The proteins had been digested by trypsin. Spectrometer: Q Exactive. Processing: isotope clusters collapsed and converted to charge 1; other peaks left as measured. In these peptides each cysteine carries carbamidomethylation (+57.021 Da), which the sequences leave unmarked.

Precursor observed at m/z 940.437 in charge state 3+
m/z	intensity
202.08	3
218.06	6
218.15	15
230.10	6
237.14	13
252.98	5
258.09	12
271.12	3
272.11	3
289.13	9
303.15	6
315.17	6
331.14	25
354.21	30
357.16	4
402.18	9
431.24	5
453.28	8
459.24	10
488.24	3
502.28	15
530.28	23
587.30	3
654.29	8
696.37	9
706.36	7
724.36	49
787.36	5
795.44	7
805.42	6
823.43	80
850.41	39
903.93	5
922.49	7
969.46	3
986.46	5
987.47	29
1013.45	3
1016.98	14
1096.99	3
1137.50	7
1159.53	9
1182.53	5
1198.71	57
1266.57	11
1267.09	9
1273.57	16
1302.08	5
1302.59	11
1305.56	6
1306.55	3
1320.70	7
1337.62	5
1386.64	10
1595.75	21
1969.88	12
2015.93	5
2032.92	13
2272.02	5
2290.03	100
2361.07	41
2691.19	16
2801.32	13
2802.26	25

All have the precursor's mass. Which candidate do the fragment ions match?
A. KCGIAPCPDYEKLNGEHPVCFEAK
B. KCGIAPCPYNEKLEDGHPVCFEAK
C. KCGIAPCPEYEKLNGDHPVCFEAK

C.

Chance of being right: 99%
Fragment matches:
ion	m/z
CG internal	218.06
y2	218.15
PC-28 internal	230.10
PC internal	258.09
b2-18	271.12
b2-17	272.11
b2	289.13
CGI internal	331.14
PVC internal	357.16
CGIA internal	402.18
a4	431.24
b4	459.24
a5	502.28
b5	530.28
y5	654.29
b7	787.36
y7	850.41
y15(2+)	903.93
y8-18	969.46
y8	987.47
b9	1013.45
y17(2+)	1016.98
y18(2+)	1096.99
y10	1159.53
y11	1273.57
b11	1305.56
y12	1386.64
b17	1969.88
y17-17	2015.93
y17	2032.92
y19-18	2272.02
y19	2290.03
y20	2361.07
y23	2691.19